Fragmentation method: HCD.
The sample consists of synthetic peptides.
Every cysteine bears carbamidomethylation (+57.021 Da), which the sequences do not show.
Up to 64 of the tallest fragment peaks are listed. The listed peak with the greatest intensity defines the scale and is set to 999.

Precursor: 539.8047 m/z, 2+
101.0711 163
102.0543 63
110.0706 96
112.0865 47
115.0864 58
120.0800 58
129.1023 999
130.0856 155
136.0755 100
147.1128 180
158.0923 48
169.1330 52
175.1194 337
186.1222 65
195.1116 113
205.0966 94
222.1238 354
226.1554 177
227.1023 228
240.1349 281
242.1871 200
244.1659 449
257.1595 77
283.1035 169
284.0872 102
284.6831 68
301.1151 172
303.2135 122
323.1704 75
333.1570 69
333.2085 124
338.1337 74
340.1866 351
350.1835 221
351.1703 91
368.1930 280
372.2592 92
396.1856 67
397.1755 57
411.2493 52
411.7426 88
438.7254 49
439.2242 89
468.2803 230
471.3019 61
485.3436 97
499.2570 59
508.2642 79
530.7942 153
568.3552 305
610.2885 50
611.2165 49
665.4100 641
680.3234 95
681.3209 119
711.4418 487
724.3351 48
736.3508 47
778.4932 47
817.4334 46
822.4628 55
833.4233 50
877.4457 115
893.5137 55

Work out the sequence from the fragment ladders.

A neutral mass of 1077.595 Da follows from the precursor at m/z 539.8047 with charge 2+.

Beginning at water plus a proton (19.018), read the y ions from the C-terminus:
y1 175.1194: +156.1016 = R
y2 303.2135: +128.0941 = K
y4 471.3019: +168.0884 = a gap consistent with A + P
y5 568.3552: +97.0533 = P
y6 665.4100: +97.0548 = P
y7 778.4932: +113.0832 = L/I
y8 893.5137: +115.0205 = D
Mass difference, last y ion to MH+: 185.09 = a gap consistent with A + N, or G + Q

Sequence with mass gaps: <185.09>DLPP<168.0884>KR. I and L are not distinguished.

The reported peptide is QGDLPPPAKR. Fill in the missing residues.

QG accounts for the 185.09 gap (calc. 185.080).
PA accounts for the 168.0884 gap (calc. 168.090).
Its calculated mass is 1077.593 Da, and the precursor gives 1077.595.

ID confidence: almost certain
Labelled peaks: a1 at 101.0711, immonium R-NH3 at 112.0865, a2 at 158.0923, y1 at 175.1194, b3-H2O at 283.1035, b3-NH3 at 284.0872, y5^2 at 284.6831, b3 at 301.1151, y2 at 303.2135, y6^2 at 333.2085, b4-H2O at 396.1856, b4-NH3 at 397.1755, y4 at 471.3019, precursor-H2O^2 at 530.7942, y5 at 568.3552, y6 at 665.4100, y7 at 778.4932, y8 at 893.5137